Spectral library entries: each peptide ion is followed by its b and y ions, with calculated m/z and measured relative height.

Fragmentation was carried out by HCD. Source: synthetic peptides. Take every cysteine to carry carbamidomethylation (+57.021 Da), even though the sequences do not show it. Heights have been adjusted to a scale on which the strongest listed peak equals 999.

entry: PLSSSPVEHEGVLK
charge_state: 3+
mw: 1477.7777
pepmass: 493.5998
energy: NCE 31
peaks:
- mz: 147.113
  intensity: 311
  label: "y1"
- mz: 211.144
  intensity: 418
  label: "b2"
- mz: 260.197
  intensity: 194
  label: "y2"
- mz: 298.176
  intensity: 125
  label: "b3"
- mz: 341.698
  intensity: 146
  label: "y6(2+)"
- mz: 359.265
  intensity: 11
  label: "y3"
- mz: 385.208
  intensity: 22
  label: "b4"
- mz: 406.219
  intensity: 54
  label: "y7(2+)"
- mz: 416.287
  intensity: 135
  label: "y4"
- mz: 455.753
  intensity: 30
  label: "y8(2+)"
- mz: 467.735
  intensity: 42
  label: "b9(2+)"
- mz: 472.240
  intensity: 195
  label: "b5"
- mz: 504.280
  intensity: 975
  label: "y9(2+)"
- mz: 532.256
  intensity: 36
  label: "b10(2+)"
- mz: 545.329
  intensity: 152
  label: "y5"
- mz: 547.796
  intensity: 425
  label: "y10(2+)"
- mz: 560.767
  intensity: 120
  label: "b11(2+)"
- mz: 569.293
  intensity: 38
  label: "b6"
- mz: 591.312
  intensity: 210
  label: "y11(2+)"
- mz: 610.301
  intensity: 112
  label: "b12(2+)"
- mz: 634.828
  intensity: 999
  label: "y12(2+)"
- mz: 666.843
  intensity: 9
  label: "b13(2+)"
- mz: 668.361
  intensity: 50
  label: "b7"
- mz: 682.388
  intensity: 291
  label: "y6"
- mz: 691.370
  intensity: 336
  label: "y13(2+)"
- mz: 797.404
  intensity: 25
  label: "b8"
- mz: 811.431
  intensity: 301
  label: "y7"
- mz: 1007.552
  intensity: 292
  label: "y9"
- mz: 1094.584
  intensity: 67
  label: "y10"
- mz: 1120.527
  intensity: 12
  label: "b11"
- mz: 1181.616
  intensity: 33
  label: "y11"
- mz: 1268.648
  intensity: 17
  label: "y12"

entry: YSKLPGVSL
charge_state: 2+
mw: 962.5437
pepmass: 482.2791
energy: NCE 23
peaks:
- mz: 132.102
  intensity: 247
  label: "y1"
- mz: 219.134
  intensity: 999
  label: "y2"
- mz: 251.103
  intensity: 140
  label: "b2"
- mz: 318.202
  intensity: 12
  label: "y3"
- mz: 323.682
  intensity: 3
  label: "b6(2+)"
- mz: 373.216
  intensity: 54
  label: "b7(2+)"
- mz: 375.224
  intensity: 9
  label: "y4"
- mz: 379.198
  intensity: 53
  label: "b3"
- mz: 400.747
  intensity: 2
  label: "y8(2+)"
- mz: 416.732
  intensity: 210
  label: "b8(2+)"
- mz: 472.277
  intensity: 290
  label: "y5"
- mz: 492.282
  intensity: 182
  label: "b4"
- mz: 585.361
  intensity: 42
  label: "y6"
- mz: 589.334
  intensity: 21
  label: "b5"
- mz: 646.356
  intensity: 71
  label: "b6"
- mz: 713.456
  intensity: 254
  label: "y7"
- mz: 745.424
  intensity: 622
  label: "b7"
- mz: 800.488
  intensity: 243
  label: "y8"
- mz: 832.456
  intensity: 199
  label: "b8"

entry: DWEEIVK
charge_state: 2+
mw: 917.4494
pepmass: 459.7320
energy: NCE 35
peaks:
- mz: 147.113
  intensity: 449
  label: "y1"
- mz: 246.181
  intensity: 546
  label: "y2"
- mz: 302.114
  intensity: 233
  label: "b2"
- mz: 359.265
  intensity: 183
  label: "y3"
- mz: 402.219
  intensity: 10
  label: "y6(2+)"
- mz: 431.156
  intensity: 57
  label: "b3"
- mz: 488.308
  intensity: 228
  label: "y4"
- mz: 560.199
  intensity: 53
  label: "b4"
- mz: 617.350
  intensity: 999
  label: "y5"
- mz: 803.430
  intensity: 26
  label: "y6"

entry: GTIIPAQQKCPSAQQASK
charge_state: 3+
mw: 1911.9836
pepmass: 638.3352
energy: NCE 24
peaks:
- mz: 159.076
  intensity: 11
  label: "b2"
- mz: 234.145
  intensity: 3
  label: "y2"
- mz: 272.160
  intensity: 106
  label: "b3"
- mz: 305.182
  intensity: 2
  label: "y3"
- mz: 385.245
  intensity: 77
  label: "b4"
- mz: 408.714
  intensity: 9
  label: "y8(2+)"
- mz: 433.241
  intensity: 3
  label: "y4"
- mz: 482.297
  intensity: 2
  label: "b5"
- mz: 488.729
  intensity: 3
  label: "y9(2+)"
- mz: 549.292
  intensity: 6
  label: "b10(2+)"
- mz: 552.777
  intensity: 6
  label: "y10(2+)"
- mz: 561.299
  intensity: 2
  label: "y5"
- mz: 616.806
  intensity: 5
  label: "y11(2+)"
- mz: 632.336
  intensity: 29
  label: "y6"
- mz: 680.836
  intensity: 12
  label: "y12(2+)"
- mz: 716.354
  intensity: 19
  label: "y13(2+)"
- mz: 719.368
  intensity: 4
  label: "y7"
- mz: 764.880
  intensity: 999
  label: "y14(2+)"
- mz: 816.421
  intensity: 38
  label: "y8"
- mz: 821.422
  intensity: 129
  label: "y15(2+)"
- mz: 877.965
  intensity: 41
  label: "y16(2+)"
- mz: 976.452
  intensity: 16
  label: "y9"
- mz: 1097.577
  intensity: 3
  label: "b10"
- mz: 1104.547
  intensity: 5
  label: "y10"
- mz: 1232.605
  intensity: 4
  label: "y11"

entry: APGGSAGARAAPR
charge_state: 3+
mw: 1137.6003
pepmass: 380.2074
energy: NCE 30
peaks:
- mz: 169.097
  intensity: 22
  label: "b2"
- mz: 175.119
  intensity: 33
  label: "y1"
- mz: 272.172
  intensity: 11
  label: "y2"
- mz: 343.209
  intensity: 15
  label: "y3"
- mz: 349.706
  intensity: 13
  label: "y7(2+)"
- mz: 385.225
  intensity: 15
  label: "y8(2+)"
- mz: 398.707
  intensity: 4
  label: "b10(2+)"
- mz: 414.246
  intensity: 19
  label: "y4"
- mz: 428.741
  intensity: 21
  label: "y9(2+)"
- mz: 457.252
  intensity: 136
  label: "y10(2+)"
- mz: 485.762
  intensity: 999
  label: "y11(2+)"
- mz: 534.289
  intensity: 116
  label: "y12(2+)"
- mz: 796.406
  intensity: 4
  label: "b10"

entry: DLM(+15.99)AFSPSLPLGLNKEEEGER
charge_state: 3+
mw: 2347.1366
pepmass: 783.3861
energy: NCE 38
peaks:
- mz: 175.119
  intensity: 173
  label: "y1"
- mz: 229.118
  intensity: 222
  label: "b2"
- mz: 304.162
  intensity: 21
  label: "y2"
- mz: 310.138
  intensity: 27
  label: "y5(2+)"
- mz: 361.183
  intensity: 198
  label: "y3"
- mz: 376.154
  intensity: 663
  label: "b3"
- mz: 447.191
  intensity: 157
  label: "b4"
- mz: 490.226
  intensity: 165
  label: "y4"
- mz: 495.728
  intensity: 41
  label: "y8(2+)"
- mz: 552.270
  intensity: 20
  label: "y9(2+)"
- mz: 580.781
  intensity: 111
  label: "y10(2+)"
- mz: 594.259
  intensity: 28
  label: "b5"
- mz: 619.268
  intensity: 170
  label: "y5"
- mz: 637.323
  intensity: 90
  label: "y11(2+)"
- mz: 685.849
  intensity: 712
  label: "y12(2+)"
- mz: 742.391
  intensity: 103
  label: "y13(2+)"
- mz: 748.311
  intensity: 144
  label: "y6"
- mz: 785.907
  intensity: 46
  label: "y14(2+)"
- mz: 834.434
  intensity: 174
  label: "y15(2+)"
- mz: 876.406
  intensity: 129
  label: "y7"
- mz: 877.950
  intensity: 52
  label: "y16(2+)"
- mz: 990.449
  intensity: 220
  label: "y8"
- mz: 1103.533
  intensity: 74
  label: "y9"
- mz: 1160.554
  intensity: 366
  label: "y10"
- mz: 1273.638
  intensity: 158
  label: "y11"
- mz: 1370.691
  intensity: 999
  label: "y12"
- mz: 1483.775
  intensity: 39
  label: "y13"
- mz: 1570.807
  intensity: 56
  label: "y14"
- mz: 1667.860
  intensity: 44
  label: "y15"

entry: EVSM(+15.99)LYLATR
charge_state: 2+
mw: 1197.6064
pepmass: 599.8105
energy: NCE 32
peaks:
- mz: 175.119
  intensity: 152
  label: "y1"
- mz: 229.118
  intensity: 102
  label: "b2"
- mz: 276.167
  intensity: 126
  label: "y2"
- mz: 316.150
  intensity: 25
  label: "b3"
- mz: 347.204
  intensity: 378
  label: "y3"
- mz: 442.239
  intensity: 18
  label: "y7(2+)"
- mz: 460.288
  intensity: 592
  label: "y4"
- mz: 463.186
  intensity: 23
  label: "b4"
- mz: 485.755
  intensity: 25
  label: "y8(2+)"
- mz: 576.270
  intensity: 12
  label: "b5"
- mz: 623.351
  intensity: 999
  label: "y5"
- mz: 736.435
  intensity: 838
  label: "y6"
- mz: 883.471
  intensity: 92
  label: "y7"
- mz: 970.503
  intensity: 350
  label: "y8"

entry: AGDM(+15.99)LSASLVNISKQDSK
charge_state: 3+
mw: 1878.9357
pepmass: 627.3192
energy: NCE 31
peaks:
- mz: 129.066
  intensity: 116
  label: "b2"
- mz: 147.113
  intensity: 398
  label: "y1"
- mz: 234.145
  intensity: 379
  label: "y2"
- mz: 244.093
  intensity: 296
  label: "b3"
- mz: 349.172
  intensity: 146
  label: "y3"
- mz: 391.128
  intensity: 223
  label: "b4"
- mz: 460.246
  intensity: 168
  label: "y8(2+)"
- mz: 504.212
  intensity: 133
  label: "b5"
- mz: 509.780
  intensity: 163
  label: "y9(2+)"
- mz: 609.838
  intensity: 116
  label: "y11(2+)"
- mz: 645.357
  intensity: 352
  label: "y12(2+)"
- mz: 688.873
  intensity: 999
  label: "y13(2+)"
- mz: 692.357
  intensity: 462
  label: "y6"
- mz: 745.415
  intensity: 530
  label: "y14(2+)"
- mz: 805.441
  intensity: 177
  label: "y7"
- mz: 818.932
  intensity: 202
  label: "y15(2+)"
- mz: 876.446
  intensity: 190
  label: "y16(2+)"
- mz: 919.484
  intensity: 429
  label: "y8"
- mz: 1018.553
  intensity: 176
  label: "y9"

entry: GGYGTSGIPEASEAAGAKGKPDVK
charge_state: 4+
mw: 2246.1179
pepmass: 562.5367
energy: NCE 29
peaks:
- mz: 147.113
  intensity: 49
  label: "y1"
- mz: 246.181
  intensity: 335
  label: "y2"
- mz: 278.114
  intensity: 35
  label: "b3"
- mz: 335.135
  intensity: 41
  label: "b4"
- mz: 386.240
  intensity: 9
  label: "y7(2+)"
- mz: 390.887
  intensity: 7
  label: "y12(3+)"
- mz: 419.898
  intensity: 21
  label: "y13(3+)"
- mz: 436.183
  intensity: 19
  label: "b5"
- mz: 443.577
  intensity: 24
  label: "y14(3+)"
- mz: 450.269
  intensity: 30
  label: "y9(2+)"
- mz: 458.261
  intensity: 63
  label: "y4"
- mz: 485.788
  intensity: 68
  label: "y10(2+)"
- mz: 518.942
  intensity: 999
  label: "y16(3+)"
- mz: 521.306
  intensity: 182
  label: "y11(2+)"
- mz: 523.215
  intensity: 13
  label: "b6"
- mz: 580.236
  intensity: 11
  label: "b7"
- mz: 585.828
  intensity: 164
  label: "y12(2+)"
- mz: 629.344
  intensity: 594
  label: "y13(2+)"
- mz: 643.377
  intensity: 38
  label: "y6"
- mz: 664.862
  intensity: 630
  label: "y14(2+)"
- mz: 667.989
  intensity: 38
  label: "b22(3+)"
- mz: 693.320
  intensity: 116
  label: "b8"
- mz: 701.011
  intensity: 10
  label: "b23(3+)"
- mz: 729.383
  intensity: 278
  label: "y15(2+)"
- mz: 771.472
  intensity: 15
  label: "y7"
- mz: 777.910
  intensity: 323
  label: "y16(2+)"
- mz: 842.509
  intensity: 28
  label: "y8"
- mz: 899.531
  intensity: 19
  label: "y9"
- mz: 919.416
  intensity: 58
  label: "b10"
- mz: 970.568
  intensity: 13
  label: "y10"
- mz: 990.453
  intensity: 13
  label: "b11"
- mz: 1041.605
  intensity: 9
  label: "y11"

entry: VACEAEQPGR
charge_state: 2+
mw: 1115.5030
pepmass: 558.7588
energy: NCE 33
peaks:
- mz: 171.113
  intensity: 265
  label: "b2"
- mz: 175.119
  intensity: 58
  label: "y1"
- mz: 232.140
  intensity: 33
  label: "y2"
- mz: 329.193
  intensity: 771
  label: "y3"
- mz: 331.143
  intensity: 228
  label: "b3"
- mz: 393.691
  intensity: 4
  label: "y7(2+)"
- mz: 457.252
  intensity: 353
  label: "y4"
- mz: 460.186
  intensity: 64
  label: "b4"
- mz: 473.706
  intensity: 530
  label: "y8(2+)"
- mz: 509.225
  intensity: 65
  label: "y9(2+)"
- mz: 531.223
  intensity: 38
  label: "b5"
- mz: 586.294
  intensity: 479
  label: "y5"
- mz: 657.331
  intensity: 999
  label: "y6"
- mz: 660.266
  intensity: 31
  label: "b6"
- mz: 786.374
  intensity: 770
  label: "y7"
- mz: 788.324
  intensity: 20
  label: "b7"
- mz: 946.405
  intensity: 661
  label: "y8"
- mz: 1017.442
  intensity: 220
  label: "y9"